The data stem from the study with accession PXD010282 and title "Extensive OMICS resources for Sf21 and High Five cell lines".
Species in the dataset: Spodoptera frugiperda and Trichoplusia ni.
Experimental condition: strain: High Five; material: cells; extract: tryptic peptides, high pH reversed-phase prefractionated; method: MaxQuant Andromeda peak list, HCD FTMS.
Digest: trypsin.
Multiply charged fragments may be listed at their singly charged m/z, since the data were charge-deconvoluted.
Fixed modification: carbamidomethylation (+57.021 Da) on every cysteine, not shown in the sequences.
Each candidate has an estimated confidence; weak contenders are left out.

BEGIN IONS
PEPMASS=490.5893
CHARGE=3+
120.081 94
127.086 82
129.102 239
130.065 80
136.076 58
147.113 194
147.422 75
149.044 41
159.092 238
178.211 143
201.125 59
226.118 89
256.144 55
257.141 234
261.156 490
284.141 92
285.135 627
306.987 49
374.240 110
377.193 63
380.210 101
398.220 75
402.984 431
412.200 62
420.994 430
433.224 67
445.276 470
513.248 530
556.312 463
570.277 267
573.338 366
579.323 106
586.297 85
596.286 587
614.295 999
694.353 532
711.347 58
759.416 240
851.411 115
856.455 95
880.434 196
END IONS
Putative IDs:
1. HFLDTPWQAINK [secure, 99%]
Modified residues: none; Backbone bonds with an ion: 10 of 11; Source protein: Probable methyltransferase-like protein 15 homolog (LOC113492471, A0A7E5VBQ0); Taxon: Trichoplusia ni; Observed mass: 1468.746 Da; Residues whose order the peaks leave open: H1-F2
Fragment ions:
120.081,immonium F
129.102,y1-H2O
147.113,y1
159.092,immonium W
256.144,int(PW-CO)
257.141,a2
261.156,y2
284.141,int(PW)
285.135,b2
374.240,y3
380.210,y6^2
398.220,b3
412.200,int(PWQ)
445.276,y4
513.248,b4
556.312,y5-NH3
573.338,y5
586.297,a5
596.286,b5-H2O
614.295,b5
711.347,b6
759.416,y6